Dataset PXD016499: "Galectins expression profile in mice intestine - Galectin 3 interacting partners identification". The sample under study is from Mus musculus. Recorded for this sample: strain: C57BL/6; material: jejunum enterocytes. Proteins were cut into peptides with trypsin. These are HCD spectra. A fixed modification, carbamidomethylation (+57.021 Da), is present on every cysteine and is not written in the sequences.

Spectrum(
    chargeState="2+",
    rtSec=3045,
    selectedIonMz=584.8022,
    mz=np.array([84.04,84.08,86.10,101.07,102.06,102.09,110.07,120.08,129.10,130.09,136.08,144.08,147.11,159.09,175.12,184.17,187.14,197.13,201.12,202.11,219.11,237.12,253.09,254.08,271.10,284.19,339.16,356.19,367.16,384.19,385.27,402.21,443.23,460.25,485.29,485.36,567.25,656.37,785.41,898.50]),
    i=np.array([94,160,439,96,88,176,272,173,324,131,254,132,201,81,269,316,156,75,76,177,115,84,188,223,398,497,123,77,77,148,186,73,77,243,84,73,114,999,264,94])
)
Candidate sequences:
  [Acetyl]-NNLEPVPSTR 65%
Precursor neutral mass: 1167.590 Da
Peak assignments:
immonium E-H2O 84.04
immonium L/I 86.10
immonium E 102.06
y1 175.12
internal-PV 197.13
b2-H2O 253.09
b2-NH3 254.08
b2 271.10
a3 356.19
b3-NH3 367.16
b3 384.19
y4-NH3 443.23
y4 460.25
y6 656.37
y7 785.41
y8 898.50